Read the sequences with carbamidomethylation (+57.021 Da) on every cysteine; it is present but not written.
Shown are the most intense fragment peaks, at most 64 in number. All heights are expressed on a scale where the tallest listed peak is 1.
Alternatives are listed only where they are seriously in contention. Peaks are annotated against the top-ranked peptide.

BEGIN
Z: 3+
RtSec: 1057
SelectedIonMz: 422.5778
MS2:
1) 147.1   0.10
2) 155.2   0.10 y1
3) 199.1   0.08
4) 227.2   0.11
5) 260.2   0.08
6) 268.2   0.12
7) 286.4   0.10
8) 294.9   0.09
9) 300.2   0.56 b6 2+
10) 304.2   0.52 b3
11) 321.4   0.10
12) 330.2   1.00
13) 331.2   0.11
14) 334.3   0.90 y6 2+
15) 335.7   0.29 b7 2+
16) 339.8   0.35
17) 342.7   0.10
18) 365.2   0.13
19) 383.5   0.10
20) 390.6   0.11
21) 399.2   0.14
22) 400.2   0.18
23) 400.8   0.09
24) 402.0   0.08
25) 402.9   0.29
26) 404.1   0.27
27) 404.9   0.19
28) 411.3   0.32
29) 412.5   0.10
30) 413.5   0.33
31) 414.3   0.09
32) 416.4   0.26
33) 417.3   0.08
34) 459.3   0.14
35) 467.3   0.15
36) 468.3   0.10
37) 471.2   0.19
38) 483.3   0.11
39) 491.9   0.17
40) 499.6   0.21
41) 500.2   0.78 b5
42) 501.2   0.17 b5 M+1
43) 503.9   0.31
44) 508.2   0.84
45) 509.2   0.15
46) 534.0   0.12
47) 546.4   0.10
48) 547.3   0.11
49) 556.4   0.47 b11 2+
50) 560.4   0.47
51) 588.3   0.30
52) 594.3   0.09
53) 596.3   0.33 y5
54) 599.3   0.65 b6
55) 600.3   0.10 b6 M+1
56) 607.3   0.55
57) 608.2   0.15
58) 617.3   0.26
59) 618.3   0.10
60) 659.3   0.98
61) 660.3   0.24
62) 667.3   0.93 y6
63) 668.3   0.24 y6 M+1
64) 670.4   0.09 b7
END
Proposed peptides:
  DTSPVVASLLQK(+8) (confidence 98%)
PTMs: a heavy SILAC label on K12 | Elemental formula: C49[13C]6H96N12[15N]2O19 | Precursor mass error: -0.2 ppm | Protein match: Arrestin domain-containing protein 1 (ARRDC1, Q8N5I2) | Protein positions: 196-207 | Protein's organism: Homo sapiens

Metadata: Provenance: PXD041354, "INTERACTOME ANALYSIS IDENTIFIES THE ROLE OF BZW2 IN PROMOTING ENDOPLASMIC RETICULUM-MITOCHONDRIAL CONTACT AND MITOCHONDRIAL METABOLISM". Source organism: Homo sapiens. Experimental condition: strain: HEK293; material: cells; genotype: stable BZW2 expression; extract: anti-FLAG immunoprecipitation. Digest: trypsin. MS instrument: Orbitrap Fusion | fragmentation: CID. Fragment m/z values are accurate only to about 0.5.